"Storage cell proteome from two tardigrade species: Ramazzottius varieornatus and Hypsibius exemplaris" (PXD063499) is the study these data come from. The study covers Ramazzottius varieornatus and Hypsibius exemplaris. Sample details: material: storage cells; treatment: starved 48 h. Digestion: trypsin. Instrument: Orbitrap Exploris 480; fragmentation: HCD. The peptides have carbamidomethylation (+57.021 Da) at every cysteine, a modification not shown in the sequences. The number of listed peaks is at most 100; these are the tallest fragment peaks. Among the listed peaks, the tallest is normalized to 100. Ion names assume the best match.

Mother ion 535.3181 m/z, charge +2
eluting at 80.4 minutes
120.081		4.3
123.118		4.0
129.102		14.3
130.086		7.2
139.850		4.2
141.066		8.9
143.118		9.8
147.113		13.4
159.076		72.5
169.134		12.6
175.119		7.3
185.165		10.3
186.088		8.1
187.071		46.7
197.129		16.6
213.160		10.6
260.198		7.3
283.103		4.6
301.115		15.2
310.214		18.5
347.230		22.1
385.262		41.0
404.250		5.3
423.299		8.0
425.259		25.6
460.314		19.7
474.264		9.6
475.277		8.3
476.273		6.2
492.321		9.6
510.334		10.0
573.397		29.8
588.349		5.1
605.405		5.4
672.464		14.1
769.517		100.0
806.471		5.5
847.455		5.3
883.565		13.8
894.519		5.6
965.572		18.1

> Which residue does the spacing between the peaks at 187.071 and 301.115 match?
Gap 114.044: asparagine (N), residue mass 114.043.

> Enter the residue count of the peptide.
A total of 10 residues.

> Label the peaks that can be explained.
y1 +K 147.113; y2 +L 260.198; y3 +S 347.230; y4 +I 460.314; y5 +L 573.397; y6 +V 672.464; y7 +P 769.517; y7(2+) 385.262; y8 +N 883.565; b2 +DA 187.071; b3 +N 301.115; y1-18 129.102; y1-17 130.086; b3-18 283.103; a2 159.076; int(PV-28) 169.134; int(VL-28) 185.165; int(AN) 186.088; int(PV) 197.129; int(VL) 213.160; int(PVL) 310.214; int(PVLI) 423.299

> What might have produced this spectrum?
DANPVLISLK
Estimated confidence: 99%

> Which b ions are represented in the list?
b2 and b3.

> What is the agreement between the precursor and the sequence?
The m/z should be 535.3162 in theory, so the error is +3.5 ppm.

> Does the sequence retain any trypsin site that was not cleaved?
No, none.

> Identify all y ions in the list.
y1, y2, y3, y4, y5, y6, y7 and y8.